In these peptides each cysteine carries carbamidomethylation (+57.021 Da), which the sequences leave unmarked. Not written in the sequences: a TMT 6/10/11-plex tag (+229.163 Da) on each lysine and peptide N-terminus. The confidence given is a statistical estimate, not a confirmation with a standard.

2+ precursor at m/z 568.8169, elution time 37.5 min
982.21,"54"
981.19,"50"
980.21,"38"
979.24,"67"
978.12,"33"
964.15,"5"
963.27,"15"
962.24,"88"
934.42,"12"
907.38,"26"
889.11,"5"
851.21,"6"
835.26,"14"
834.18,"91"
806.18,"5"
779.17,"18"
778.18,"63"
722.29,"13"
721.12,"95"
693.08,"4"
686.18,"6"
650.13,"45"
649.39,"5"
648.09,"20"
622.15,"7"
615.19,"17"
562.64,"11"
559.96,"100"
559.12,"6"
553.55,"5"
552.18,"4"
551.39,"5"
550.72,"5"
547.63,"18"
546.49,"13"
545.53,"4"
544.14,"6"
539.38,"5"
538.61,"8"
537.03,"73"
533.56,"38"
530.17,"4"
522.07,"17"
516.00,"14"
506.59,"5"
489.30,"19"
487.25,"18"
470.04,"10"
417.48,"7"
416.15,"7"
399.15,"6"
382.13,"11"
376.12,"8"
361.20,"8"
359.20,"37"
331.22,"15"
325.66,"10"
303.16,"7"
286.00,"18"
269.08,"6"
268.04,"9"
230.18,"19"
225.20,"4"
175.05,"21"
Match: EYQALQR
Probability correct: 99%
Chemical formula: C47[13C]4H82N13[15N]O15
Calculated mass: 1135.6189 Da
Intensity explained: 53%
Measured neutral mass: 1135.619 Da
Assignments:
175.05  y1
286.00  y2-17
303.16  y2
331.22  a1
359.20  b1
399.15  y3-17
416.15  y3
470.04  y4-17
487.25  y4
522.07  b2
559.96  p-18^2
615.19  y5
622.15  a3
650.13  b3
721.12  b4
722.29  b4 M+1
778.18  y6
779.17  y6 M+1
806.18  a5
834.18  b5
835.26  b5 M+1
962.24  b6
963.27  b6 M+1

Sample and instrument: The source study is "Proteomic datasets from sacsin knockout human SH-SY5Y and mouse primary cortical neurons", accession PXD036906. In terms of species, the sample is from Mus musculus. The protease here was trypsin. Fragmentation mode: CID. Expect fragment mass errors of up to 0.5 m/z.